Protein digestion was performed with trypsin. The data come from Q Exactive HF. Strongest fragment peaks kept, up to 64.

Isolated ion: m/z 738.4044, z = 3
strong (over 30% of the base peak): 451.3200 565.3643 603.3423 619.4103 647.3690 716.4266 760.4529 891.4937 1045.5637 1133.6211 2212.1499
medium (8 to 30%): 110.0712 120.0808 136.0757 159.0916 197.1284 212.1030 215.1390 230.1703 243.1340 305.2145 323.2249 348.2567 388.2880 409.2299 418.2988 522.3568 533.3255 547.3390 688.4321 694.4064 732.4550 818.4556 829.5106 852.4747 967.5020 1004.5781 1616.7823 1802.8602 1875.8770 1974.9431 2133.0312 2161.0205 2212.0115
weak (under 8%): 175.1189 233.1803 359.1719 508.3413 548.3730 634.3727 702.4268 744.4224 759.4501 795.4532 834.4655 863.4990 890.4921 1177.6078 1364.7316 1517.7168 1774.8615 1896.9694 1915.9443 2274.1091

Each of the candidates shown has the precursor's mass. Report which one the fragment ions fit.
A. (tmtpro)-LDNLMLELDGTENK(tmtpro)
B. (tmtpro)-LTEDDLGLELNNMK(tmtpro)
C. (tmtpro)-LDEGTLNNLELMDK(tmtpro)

A, namely (tmtpro)-LDNLMLELDGTENK(tmtpro).

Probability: 99%
Peak assignments: 760.45 b4; 891.49 b5; 451.32 y1; 565.36 y2; 647.37 b3; 1133.62 b7; 1004.58 b6; 305.21 whole tag; 694.41 y3; 418.30 b1; 852.47 y5; 967.50 y6; 533.33 b2; 732.46 a4; 863.50 a5; 795.45 y4; 834.47 y5-H2O; 359.17 internal-NLM